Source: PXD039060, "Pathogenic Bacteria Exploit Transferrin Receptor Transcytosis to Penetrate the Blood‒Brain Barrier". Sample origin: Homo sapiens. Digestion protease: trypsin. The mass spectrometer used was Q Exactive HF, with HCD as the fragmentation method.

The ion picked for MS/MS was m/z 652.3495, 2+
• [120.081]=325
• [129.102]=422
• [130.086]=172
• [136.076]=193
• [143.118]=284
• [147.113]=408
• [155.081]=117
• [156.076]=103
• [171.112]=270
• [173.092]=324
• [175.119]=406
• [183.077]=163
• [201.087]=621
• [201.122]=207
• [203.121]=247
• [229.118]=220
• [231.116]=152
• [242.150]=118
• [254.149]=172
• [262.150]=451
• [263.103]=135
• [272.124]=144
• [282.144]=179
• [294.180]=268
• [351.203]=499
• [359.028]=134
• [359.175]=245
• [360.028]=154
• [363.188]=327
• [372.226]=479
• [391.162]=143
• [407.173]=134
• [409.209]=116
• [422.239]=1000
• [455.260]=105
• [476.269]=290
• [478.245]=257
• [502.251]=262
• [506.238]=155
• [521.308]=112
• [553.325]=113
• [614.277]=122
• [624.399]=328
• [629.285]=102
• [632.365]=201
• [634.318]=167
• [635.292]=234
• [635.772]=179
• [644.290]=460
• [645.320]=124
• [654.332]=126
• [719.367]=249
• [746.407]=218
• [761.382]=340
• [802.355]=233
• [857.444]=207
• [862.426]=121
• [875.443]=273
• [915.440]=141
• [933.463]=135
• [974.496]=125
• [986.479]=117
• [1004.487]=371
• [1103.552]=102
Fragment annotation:
175.119 y1
262.150 y2
632.365 y5
746.407 y6
875.443 y7
1004.487 y8
1103.552 y9
201.122 b2
857.444 y7-H2O
986.479 y8-H2O
Leading candidate: SLVEENEKLSR
ID confidence: secure
Other contenders: none close
Modifications: none; Chemical formula: C54H94N16O21; Theoretical neutral mass: 1302.6779 Da; Precursor mass error: +5.0 ppm; Intensity explained: 17%; Cleavages seen: 7 of 10; Precursor neutral mass: 1302.684 Da; Cleavage: one end was not made by the enzyme; Order not fixed by the main ion series: S1-L2, E7-L9